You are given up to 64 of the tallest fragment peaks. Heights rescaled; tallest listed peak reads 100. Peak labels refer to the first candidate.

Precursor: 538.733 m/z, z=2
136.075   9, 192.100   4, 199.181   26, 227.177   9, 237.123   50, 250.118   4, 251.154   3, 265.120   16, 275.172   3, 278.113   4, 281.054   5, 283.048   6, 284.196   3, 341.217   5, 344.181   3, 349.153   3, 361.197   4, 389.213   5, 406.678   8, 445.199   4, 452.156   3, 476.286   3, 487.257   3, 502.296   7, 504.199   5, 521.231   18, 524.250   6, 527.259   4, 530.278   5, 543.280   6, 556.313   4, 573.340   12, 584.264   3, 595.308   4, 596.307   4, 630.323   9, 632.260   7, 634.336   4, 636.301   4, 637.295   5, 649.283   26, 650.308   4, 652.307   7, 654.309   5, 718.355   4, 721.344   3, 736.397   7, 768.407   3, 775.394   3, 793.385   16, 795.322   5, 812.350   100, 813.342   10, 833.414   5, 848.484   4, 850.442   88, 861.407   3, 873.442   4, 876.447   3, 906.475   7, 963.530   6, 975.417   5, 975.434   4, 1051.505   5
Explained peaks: 361.197 y2, 521.231 y3, 649.283 y4, 812.350 y5, 406.678 y5++, 975.417 y6, 265.120 b2, 504.199 y3-NH3, 632.260 y4-NH3, 795.322 y5-NH3, 237.123 a2, 452.156 int(YQC(+57.02)), 136.075 immonium Y
Proposed sequence: TYYQC(+57.02)WR
Probability correct: 0.99
Mods: carbamidomethylation on C5
Theoretical neutral mass: 1075.4546 Da
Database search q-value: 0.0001
Precursor neutral mass: 1075.451 Da
Residues the ladder does not order: W6-R7

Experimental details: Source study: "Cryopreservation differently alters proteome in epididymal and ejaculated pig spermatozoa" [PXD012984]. Species of origin: Sus scrofa domesticus. Sample conditions: material: spermatozoa. Digestion protease: trypsin. Spectra were acquired on TripleTOF 5600.